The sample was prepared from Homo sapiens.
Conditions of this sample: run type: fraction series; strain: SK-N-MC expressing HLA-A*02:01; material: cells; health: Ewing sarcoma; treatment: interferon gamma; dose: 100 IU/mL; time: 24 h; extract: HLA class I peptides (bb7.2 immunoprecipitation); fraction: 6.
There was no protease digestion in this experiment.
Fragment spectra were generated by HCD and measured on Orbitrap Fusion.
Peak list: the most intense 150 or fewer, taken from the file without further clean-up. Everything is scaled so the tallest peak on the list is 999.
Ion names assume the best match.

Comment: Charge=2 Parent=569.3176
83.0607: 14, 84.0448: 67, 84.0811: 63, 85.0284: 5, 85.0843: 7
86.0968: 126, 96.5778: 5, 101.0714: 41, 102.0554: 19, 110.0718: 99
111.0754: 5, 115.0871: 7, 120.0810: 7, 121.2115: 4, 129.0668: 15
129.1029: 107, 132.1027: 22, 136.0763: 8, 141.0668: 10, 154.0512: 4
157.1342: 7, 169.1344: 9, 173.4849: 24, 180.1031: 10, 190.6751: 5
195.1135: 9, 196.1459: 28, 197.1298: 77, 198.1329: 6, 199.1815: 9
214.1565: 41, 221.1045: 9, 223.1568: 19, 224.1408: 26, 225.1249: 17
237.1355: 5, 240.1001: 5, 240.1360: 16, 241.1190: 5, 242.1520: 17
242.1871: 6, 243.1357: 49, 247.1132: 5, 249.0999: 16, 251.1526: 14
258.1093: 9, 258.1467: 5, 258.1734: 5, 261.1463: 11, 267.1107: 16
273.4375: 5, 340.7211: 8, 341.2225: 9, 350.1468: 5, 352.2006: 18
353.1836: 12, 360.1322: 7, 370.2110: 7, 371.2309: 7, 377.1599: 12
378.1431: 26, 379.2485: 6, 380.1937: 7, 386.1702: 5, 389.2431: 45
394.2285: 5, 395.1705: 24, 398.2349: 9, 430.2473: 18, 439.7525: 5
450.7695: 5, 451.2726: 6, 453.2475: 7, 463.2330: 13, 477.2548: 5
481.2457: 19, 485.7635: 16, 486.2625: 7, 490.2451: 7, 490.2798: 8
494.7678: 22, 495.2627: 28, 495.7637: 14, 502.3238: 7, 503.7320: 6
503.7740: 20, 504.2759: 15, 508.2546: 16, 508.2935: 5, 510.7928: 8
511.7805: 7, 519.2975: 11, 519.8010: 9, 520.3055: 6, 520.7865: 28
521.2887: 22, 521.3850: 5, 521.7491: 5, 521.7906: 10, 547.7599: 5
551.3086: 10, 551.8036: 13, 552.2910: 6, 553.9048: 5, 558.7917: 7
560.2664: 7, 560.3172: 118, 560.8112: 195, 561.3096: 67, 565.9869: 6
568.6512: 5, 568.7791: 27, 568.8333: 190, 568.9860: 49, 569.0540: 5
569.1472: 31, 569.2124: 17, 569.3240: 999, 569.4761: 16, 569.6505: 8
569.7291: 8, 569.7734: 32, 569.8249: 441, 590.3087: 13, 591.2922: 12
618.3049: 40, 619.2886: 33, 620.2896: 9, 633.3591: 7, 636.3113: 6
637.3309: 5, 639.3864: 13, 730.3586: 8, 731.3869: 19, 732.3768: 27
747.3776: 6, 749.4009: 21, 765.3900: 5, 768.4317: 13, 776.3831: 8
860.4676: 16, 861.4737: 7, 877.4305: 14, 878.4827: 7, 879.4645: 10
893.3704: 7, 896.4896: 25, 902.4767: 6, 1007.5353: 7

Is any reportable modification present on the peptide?
No, nothing to report.

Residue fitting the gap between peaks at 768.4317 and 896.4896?
That is a gap of 128.0579, so it matches glutamine (Q) (residue mass 128.0586).

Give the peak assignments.
precursor++ 569.3240
precursor-NH3++ 560.8112
imm(L/I) 86.0968
precursor-H2O++ 560.3172
imm(H) 110.0718
precursor-NH3++ isotope 561.3096
imm(E-H2O) 84.0448
imm(K-NH3) 84.0811
y2-H2O+ 243.1357
y3+ 389.2431
a2+ 214.1565
a1+ 101.0714
b5-H2O+ 618.3049
b5-NH3+ 619.2886
b8-NH3++ 495.2627
b6-NH3+ 732.3768
b2-H2O+ 224.1408
y7+ 896.4896
internal QEH 395.1705
b8-H2O++ 494.7678
y1+ 132.1027
b6+ 749.4009
b8++ 503.7740
b6-H2O+ 731.3869
imm(E) 102.0554
b4-H2O+ 481.2457
internal HI-CO 223.1568
b7-H2O++ 430.2473
b3-H2O+ 352.2006
b2-NH3+ 225.1249
b2+ 242.1520
internal KE-H2O 240.1360
b7-NH3+ 860.4676
internal EH 267.1107
internal LQEH 508.2546
internal EH-H2O 249.0999
b8++ isotope 504.2759
b8-NH3++ isotope 495.7637
internal HI 251.1526
y5+ 639.3864
y6+ 768.4317
internal QEH-H2O 377.1599
b3-NH3+ 353.1836
y2+ 261.1463
y7-NH3+ 879.4645
internal QE 258.1093
b5-NH3+ isotope 620.2896
b7-NH3+ isotope 861.4737
y3-H2O+ 371.2309
y7-H2O+ 878.4827
y4+ 502.3238
internal EHI 380.1937
b3+ 370.2110
imm(K-NH3) isotope 85.0843
b5+ 636.3113
internal IK 242.1871
internal HIK 379.2485
internal KE 258.1467
imm(H) isotope 111.0754
internal QE-H2O 240.1001
internal EHIK 508.2935

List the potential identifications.
QLQEHIKEL
Certainty: 0.99

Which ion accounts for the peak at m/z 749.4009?
m/z 749.4009 corresponds to b6+, i.e. the first 6 residues (QLQEHI), charge 1+.